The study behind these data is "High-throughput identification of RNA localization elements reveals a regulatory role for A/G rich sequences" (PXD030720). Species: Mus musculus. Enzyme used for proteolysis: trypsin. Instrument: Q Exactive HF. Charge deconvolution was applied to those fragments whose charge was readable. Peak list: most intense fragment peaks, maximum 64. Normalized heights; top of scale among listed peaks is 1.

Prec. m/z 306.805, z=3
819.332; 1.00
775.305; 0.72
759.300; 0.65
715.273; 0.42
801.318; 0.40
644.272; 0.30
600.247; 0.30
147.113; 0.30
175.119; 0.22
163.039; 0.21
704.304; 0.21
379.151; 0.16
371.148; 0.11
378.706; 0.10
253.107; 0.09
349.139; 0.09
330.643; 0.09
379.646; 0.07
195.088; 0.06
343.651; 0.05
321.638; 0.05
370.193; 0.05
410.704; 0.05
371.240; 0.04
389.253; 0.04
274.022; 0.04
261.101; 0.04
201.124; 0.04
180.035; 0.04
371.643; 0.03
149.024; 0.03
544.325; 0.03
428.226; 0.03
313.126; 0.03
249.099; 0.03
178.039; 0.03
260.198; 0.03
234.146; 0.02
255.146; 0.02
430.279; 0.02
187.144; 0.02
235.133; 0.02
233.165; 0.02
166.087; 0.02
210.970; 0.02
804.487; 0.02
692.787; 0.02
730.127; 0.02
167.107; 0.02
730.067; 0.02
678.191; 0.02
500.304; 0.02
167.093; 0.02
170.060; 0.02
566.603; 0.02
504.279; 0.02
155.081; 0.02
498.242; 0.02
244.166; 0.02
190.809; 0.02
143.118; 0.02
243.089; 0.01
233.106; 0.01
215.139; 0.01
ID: VSM(+15.99)HDEGK
Assignment confidence: 45%
Not ruled out: none of these (confidence 55%)
Fragment annotation: y1 (147.11) | y3^2 (167.09) | b6-H2O^2 (349.14) | b6 (715.27) | y7-H2O (801.32) | y7 (819.33)